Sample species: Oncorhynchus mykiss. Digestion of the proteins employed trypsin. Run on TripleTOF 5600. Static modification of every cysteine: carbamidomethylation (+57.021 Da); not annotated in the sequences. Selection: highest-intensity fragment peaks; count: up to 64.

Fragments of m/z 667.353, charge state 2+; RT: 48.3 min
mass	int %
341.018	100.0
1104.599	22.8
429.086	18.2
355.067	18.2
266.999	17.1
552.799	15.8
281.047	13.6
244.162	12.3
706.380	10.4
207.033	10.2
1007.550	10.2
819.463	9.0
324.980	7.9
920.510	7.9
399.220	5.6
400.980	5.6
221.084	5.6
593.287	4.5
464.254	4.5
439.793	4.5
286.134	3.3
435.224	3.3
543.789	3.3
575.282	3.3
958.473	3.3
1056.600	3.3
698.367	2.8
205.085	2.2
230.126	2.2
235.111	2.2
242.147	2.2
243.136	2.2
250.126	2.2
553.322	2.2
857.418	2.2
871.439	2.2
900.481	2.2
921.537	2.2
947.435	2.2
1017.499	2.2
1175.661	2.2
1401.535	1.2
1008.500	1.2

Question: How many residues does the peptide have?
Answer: Residue count: 13.

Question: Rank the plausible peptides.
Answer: SAAPSTLIEGYPK, 99%

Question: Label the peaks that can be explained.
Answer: y_10 = 1104.60; y_10²⁺ = 552.80; y_2 = 244.16; y_6 = 706.38; y_9 = 1007.55; y_7 = 819.46; y_8 = 920.51; y_5 = 593.29; y_4 = 464.25; y_10-H2O²⁺ = 543.79; y_5-H2O = 575.28